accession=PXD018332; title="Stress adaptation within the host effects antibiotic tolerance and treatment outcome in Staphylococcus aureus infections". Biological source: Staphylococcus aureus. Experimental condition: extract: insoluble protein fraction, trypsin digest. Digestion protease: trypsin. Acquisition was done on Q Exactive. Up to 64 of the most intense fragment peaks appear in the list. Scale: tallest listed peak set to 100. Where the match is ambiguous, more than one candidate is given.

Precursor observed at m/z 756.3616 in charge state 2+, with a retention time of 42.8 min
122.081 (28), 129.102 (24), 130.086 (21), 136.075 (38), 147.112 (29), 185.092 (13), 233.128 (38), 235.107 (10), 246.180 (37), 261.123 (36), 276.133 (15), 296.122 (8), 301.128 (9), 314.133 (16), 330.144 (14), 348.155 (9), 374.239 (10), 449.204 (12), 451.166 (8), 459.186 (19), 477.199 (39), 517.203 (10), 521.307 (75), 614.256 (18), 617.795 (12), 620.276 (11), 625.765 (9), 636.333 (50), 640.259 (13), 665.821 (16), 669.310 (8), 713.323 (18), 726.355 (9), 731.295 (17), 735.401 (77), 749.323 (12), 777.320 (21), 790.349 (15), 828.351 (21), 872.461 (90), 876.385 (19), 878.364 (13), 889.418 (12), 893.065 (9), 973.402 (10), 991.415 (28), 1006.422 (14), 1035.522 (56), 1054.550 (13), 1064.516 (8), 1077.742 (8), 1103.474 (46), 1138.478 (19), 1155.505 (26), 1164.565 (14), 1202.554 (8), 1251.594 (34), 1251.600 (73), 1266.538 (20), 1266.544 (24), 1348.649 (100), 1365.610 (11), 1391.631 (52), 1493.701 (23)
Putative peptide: YPSEYHVDFQVK
How sure: 99%
Modifications: none
Molecular formula: C71H98N16O21
Mass error: -0.4 ppm
Matched intensity: 72%
Backbone bonds with an ion: 11 of 11
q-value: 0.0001
Protein: Uncharacterized leukocidin-like protein 2 (SAV2005, Q931I5)
Residues: 134-145
Taxon: Staphylococcus aureus
Precursor neutral mass: 1510.709 Da
Peak annotations:
122.081 28 ?
129.102 24 y1-H2O
130.086 21 y1-NH3
136.075 38 imm. Y
147.112 29 y1
185.092 13 int PS
233.128 38 a2
235.107 10 ?
246.180 37 y2
261.123 36 b2
276.133 15 int FQ
296.122 8 int PSE-H2O
301.128 9 int YH
314.133 16 int PSE
330.144 14 b3-H2O
348.155 9 b3
374.239 10 y3
449.204 12 a4
451.166 8 ?
459.186 19 b4-H2O
477.199 39 b4
517.203 10 int SEYH
521.307 75 y4
614.256 18 int PSEYH
617.795 12 ?
620.276 11 ?
625.765 9 ?
636.333 50 y5
640.259 13 b5
665.821 16 y11-H2O++
669.310 8 ?
713.323 18 int PSEYHV
726.355 9 ?
731.295 17 ?
735.401 77 y6
749.323 12 a6
777.320 21 b6
790.349 15 ?
828.351 21 ?
872.461 90 y7
876.385 19 b7
878.364 13 ?
889.418 12 ?
893.065 9 ?
973.402 10 b8-H2O
991.415 28 b8
1006.422 14 ?
1035.522 56 y8
1054.550 13 ?
1064.516 8 ?
1077.742 8 ?
1103.474 46 ?
1138.478 19 b9
1155.505 26 ?
1164.565 14 y9
1202.554 8 ?
1251.594 34 ?
1251.600 73 y10
1266.538 20 ?
1266.544 24 b10
1348.649 100 y11
1365.610 11 b11
1391.631 52 ?
1493.701 23 ?